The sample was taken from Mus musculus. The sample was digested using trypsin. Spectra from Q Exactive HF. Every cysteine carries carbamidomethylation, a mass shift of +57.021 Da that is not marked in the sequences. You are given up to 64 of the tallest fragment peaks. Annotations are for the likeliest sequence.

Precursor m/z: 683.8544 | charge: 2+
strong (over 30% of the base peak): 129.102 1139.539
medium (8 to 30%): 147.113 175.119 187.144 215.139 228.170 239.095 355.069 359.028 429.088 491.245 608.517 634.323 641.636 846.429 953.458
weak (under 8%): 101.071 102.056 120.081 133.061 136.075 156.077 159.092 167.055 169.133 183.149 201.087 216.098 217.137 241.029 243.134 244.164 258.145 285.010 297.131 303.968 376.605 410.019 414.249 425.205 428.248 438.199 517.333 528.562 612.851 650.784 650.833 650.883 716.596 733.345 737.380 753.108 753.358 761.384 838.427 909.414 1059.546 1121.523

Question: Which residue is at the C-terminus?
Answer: Lysine [K].

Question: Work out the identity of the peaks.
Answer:
- Imm-Q, 101.071
- Imm-E, 102.056
- Imm-F, 120.081
- y1-H2O, 129.102
- y1, 147.113
- Imm-W, 159.092
- b2, 228.170
- y2-H2O, 258.145
- b3, 414.249
- y4, 491.245
- y10^2, 634.323
- y6, 737.380
- y7, 838.427
- y8, 953.458
- y9-H2O, 1121.523
- y9, 1139.539

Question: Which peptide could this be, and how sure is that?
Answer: VKWDTFVSQEK
Conf.: 0.99

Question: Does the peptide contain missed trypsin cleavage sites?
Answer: 1: after K2.

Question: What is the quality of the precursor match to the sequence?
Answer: Calculated m/z: 683.8537; error: +1.0 ppm.

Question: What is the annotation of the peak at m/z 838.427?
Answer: The peak at m/z 838.427 is assigned to y7, which represents the last 7 residues (TFVSQEK), charge 1+.

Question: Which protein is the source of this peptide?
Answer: Adenylate kinase isoenzyme 5 (Ak5, Q920P5), residues 54 to 64.